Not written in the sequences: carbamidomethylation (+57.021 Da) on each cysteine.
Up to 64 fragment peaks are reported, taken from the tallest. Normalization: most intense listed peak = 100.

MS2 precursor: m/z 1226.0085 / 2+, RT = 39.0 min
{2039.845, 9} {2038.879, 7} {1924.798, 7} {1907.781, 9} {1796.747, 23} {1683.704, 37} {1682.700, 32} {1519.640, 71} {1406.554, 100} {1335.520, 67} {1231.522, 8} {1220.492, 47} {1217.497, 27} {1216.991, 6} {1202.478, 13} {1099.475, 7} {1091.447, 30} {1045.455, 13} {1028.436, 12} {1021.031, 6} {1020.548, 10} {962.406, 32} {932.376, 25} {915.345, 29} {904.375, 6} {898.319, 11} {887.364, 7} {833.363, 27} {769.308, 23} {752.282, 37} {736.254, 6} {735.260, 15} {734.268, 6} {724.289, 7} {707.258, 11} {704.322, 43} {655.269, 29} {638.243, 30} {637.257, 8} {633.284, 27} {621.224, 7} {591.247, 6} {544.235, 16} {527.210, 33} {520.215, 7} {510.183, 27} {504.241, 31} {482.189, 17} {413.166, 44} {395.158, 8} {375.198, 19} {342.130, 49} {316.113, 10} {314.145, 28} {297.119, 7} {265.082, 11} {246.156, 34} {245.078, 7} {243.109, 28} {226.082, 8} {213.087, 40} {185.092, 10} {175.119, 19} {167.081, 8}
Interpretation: PDEANQNYLADEEEEAEEEAR - 0.99
Modified residues: none
Error: +1.3 ppm
Explained intensity: 87%
Backbone bonds with an ion: 19 of 20
Stretches of unproven order: P1-D2
Matched peaks:
{2039.845, 9} [?] {2038.879, 7} [?] {1924.798, 7} [y16+] {1907.781, 9} [y16-NH3+] {1796.747, 23} [y15+] {1683.704, 37} [y14+ 13C] {1682.700, 32} [y14+] {1519.640, 71} [y13+] {1406.554, 100} [y12+] {1335.520, 67} [y11+] {1231.522, 8} [b11+] {1220.492, 47} [y10+] {1217.497, 27} [precursor-NH3++] {1216.991, 6} [precursor-H2O++] {1202.478, 13} [y10-H2O+] {1099.475, 7} [b10-NH3+] {1091.447, 30} [y9+] {1045.455, 13} [b9+] {1028.436, 12} [b9-NH3+] {1021.031, 6} [?] {1020.548, 10} [?] {962.406, 32} [y8+] {932.376, 25} [b8+] {915.345, 29} [b8-NH3+] {904.375, 6} [a8+] {898.319, 11} [?] {887.364, 7} [?] {833.363, 27} [y7+] {769.308, 23} [b7+] {752.282, 37} [b7-NH3+] {736.254, 6} [?] {735.260, 15} [?] {734.268, 6} [?] {724.289, 7} [?] {707.258, 11} [?] {704.322, 43} [y6+] {655.269, 29} [b6+] {638.243, 30} [b6-NH3+] {637.257, 8} [b6-H2O+] {633.284, 27} [y5+] {621.224, 7} [?] {591.247, 6} [?] {544.235, 16} [?] {527.210, 33} [b5+] {520.215, 7} [internal NQNY] {510.183, 27} [b5-NH3+] {504.241, 31} [y4+] {482.189, 17} [?] {413.166, 44} [b4+] {395.158, 8} [b4-H2O+] {375.198, 19} [y3+] {342.130, 49} [b3+] {316.113, 10} [internal DEA] {314.145, 28} [internal ANQ] {297.119, 7} [?] {265.082, 11} [?] {246.156, 34} [y2+] {245.078, 7} [internal DE] {243.109, 28} [internal NQ] {226.082, 8} [?] {213.087, 40} [b2+] {185.092, 10} [a2+] {175.119, 19} [y1+] {167.081, 8} [?]

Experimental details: Taxonomy: Homo sapiens. Acquired with HCD fragmentation.